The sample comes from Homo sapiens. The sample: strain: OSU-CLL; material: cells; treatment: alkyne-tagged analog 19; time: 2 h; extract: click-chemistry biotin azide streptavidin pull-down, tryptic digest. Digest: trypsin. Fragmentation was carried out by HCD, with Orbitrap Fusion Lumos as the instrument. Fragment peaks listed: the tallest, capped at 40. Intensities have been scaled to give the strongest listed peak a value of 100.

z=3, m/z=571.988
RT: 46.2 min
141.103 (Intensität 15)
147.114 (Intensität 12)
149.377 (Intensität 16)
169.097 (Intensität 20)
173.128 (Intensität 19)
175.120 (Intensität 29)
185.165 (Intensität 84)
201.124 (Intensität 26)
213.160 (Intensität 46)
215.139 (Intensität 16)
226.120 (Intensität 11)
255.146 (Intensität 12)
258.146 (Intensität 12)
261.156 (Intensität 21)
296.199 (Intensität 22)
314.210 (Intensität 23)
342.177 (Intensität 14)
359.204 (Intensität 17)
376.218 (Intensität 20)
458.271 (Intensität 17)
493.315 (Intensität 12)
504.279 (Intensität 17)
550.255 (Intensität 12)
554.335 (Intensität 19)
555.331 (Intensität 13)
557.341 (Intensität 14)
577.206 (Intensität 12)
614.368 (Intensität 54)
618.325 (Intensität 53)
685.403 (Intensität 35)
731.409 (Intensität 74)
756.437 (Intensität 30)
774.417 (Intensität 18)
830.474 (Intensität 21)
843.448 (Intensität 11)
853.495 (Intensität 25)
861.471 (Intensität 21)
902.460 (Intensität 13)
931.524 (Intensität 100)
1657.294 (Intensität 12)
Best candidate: KTTTLSGTAPAAGVVPSR (good)
Share of listed intensity explained: 31%
Protein match: Microtubule-associated protein 4 (MAP4, P27816)
Position in protein: 871-888
Species: Homo sapiens
Explained peaks: y1 175.120; y3 359.204; y4 458.271; y5 557.341; y6 614.368; y7 685.403; y8 756.437; y9 853.495; b9 861.471; y3-NH3 342.177; y11-H2O++ 504.279; b9-H2O 843.448; internal LSG 258.146; internal VVP 296.199